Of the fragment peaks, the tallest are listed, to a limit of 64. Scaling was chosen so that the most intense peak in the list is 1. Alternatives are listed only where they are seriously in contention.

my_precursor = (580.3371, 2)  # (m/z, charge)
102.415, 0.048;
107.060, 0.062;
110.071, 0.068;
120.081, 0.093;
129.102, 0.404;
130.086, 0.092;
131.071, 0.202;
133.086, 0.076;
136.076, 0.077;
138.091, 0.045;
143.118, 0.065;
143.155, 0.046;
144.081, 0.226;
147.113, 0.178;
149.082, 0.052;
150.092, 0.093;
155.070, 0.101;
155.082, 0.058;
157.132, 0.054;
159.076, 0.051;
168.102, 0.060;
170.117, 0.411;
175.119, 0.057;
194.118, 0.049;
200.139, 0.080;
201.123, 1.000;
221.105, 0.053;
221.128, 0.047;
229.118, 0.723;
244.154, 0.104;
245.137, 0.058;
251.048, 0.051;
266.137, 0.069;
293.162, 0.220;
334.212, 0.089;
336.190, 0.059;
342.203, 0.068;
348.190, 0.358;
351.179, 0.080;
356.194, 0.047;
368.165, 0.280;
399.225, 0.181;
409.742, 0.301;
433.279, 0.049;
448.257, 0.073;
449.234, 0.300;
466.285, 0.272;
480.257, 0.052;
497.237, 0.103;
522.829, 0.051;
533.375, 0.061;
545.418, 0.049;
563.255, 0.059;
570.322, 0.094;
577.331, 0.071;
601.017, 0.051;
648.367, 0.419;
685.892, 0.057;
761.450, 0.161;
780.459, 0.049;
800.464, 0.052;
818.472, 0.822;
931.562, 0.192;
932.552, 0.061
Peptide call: DLIGIAKTGSGK
Match probability: 99%
Close rivals: none found
Theoretical neutral mass: 1158.6608 Da
Error: -1.0 ppm
Matched intensity: 60%
Organism: Homo sapiens
Measured neutral mass: 1158.660 Da
Residues whose order the peaks leave open: G9-G11
What each peak is:
y1: 147.113
y4: 348.190
y5: 449.234
y6: 577.331
y7: 648.367
y8: 761.450
y9: 818.472
y9^2: 409.742
y10: 931.562
y10^2: 466.285
y11^2: 522.829
b2: 229.118
b3: 342.203
b4: 399.225
y1-H2O: 129.102
y1-NH3: 130.086
y9-H2O: 800.464
a2: 201.123
int(TG): 159.076
int(AK): 200.139

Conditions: Material from Homo sapiens was analysed. The study develops a chemoproteomic method to map and quantify protein S-sulfenylation sites in human cells using an alkynyl probe, click chemistry with light or heavy azido-biotin tags, and streptavidin peptide capture. Mapping runs were done in RKO cells, and light/heavy quantification runs compared EGF-stimulated A431 cells and hydrogen peroxide-treated cells with their controls within mixed runs. Experimental condition: strain: RKO; material: cells; extract: streptavidin-enriched probe-labelled cysteine peptides. The digest was prepared with trypsin. Fragmentation = HCD.